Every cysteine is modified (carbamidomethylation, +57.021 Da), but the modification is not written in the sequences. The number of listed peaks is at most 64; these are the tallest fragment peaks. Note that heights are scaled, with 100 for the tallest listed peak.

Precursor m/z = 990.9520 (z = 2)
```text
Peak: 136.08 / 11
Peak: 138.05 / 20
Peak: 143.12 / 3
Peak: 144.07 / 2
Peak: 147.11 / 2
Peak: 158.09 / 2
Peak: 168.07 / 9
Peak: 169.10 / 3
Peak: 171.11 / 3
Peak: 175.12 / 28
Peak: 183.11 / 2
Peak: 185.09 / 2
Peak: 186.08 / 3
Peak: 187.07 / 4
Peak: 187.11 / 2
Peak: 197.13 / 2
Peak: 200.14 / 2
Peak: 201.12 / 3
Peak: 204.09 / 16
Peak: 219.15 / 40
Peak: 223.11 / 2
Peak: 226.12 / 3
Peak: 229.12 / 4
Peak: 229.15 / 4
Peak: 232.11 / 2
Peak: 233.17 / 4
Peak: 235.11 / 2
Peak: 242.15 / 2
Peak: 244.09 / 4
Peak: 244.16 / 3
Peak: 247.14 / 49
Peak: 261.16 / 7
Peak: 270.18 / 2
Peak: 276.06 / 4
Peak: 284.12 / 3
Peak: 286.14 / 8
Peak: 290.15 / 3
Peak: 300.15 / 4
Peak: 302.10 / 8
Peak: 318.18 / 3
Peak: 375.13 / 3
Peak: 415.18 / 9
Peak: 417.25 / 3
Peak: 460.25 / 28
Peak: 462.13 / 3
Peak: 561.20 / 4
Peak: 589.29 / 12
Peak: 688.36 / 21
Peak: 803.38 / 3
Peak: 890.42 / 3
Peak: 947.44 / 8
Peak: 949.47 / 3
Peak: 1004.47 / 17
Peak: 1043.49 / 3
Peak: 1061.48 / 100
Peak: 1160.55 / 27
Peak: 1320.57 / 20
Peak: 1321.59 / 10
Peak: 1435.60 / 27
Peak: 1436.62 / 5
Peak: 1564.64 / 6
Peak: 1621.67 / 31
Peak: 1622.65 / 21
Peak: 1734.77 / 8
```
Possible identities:
- VFIGEDCVGGGSDVEGLDR (prob. 0.99)
Formula: C82H129N23O32S; Theoretical neutral mass: 1979.8895 Da; Mass error: -0.0 ppm; Intensity explained: 78%; Backbone bonds with an ion: 16 of 18; Source protein: Glrx protein (glrx, Q5XJ42); Position in protein: 72-90; Protein's organism: Danio rerio; Observed mass: 1979.889 Da; Order taken from the database: V1-F2, G16-L17
Annotation: {"IG-CO internal": 143.12, "y1-NH3": 158.09, "IG internal": 171.11, "y1": 175.12, "GE internal": 187.07, "VE-CO internal": 201.12, "a2": 219.15, "VE internal": 229.12, "FI-CO internal": 233.17, "b2": 247.14, "FI internal": 261.16, "DC internal": 276.06, "VEG internal": 286.14, "y2": 290.15, "IGE internal": 300.15, "GED internal": 302.10, "FIG internal": 318.18, "DCV internal": 375.13, "IGED internal": 415.18, "b4": 417.25, "y4": 460.25, "GEDC internal": 462.13, "y5": 589.29, "y6": 688.36, "y7": 803.38, "y8": 890.42, "y9": 947.44, "y10": 1004.47, "y11-H2O": 1043.49, "y11": 1061.48, "y12": 1160.55, "y13": 1320.57, "y14": 1435.60, "y15": 1564.64, "y16": 1621.67, "y17": 1734.77}

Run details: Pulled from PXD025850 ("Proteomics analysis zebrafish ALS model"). Material from Danio rerio was analysed. Sample conditions: material: whole larvae; time: 6 days post fertilization. The proteins had been digested by trypsin. Data acquired on Q Exactive.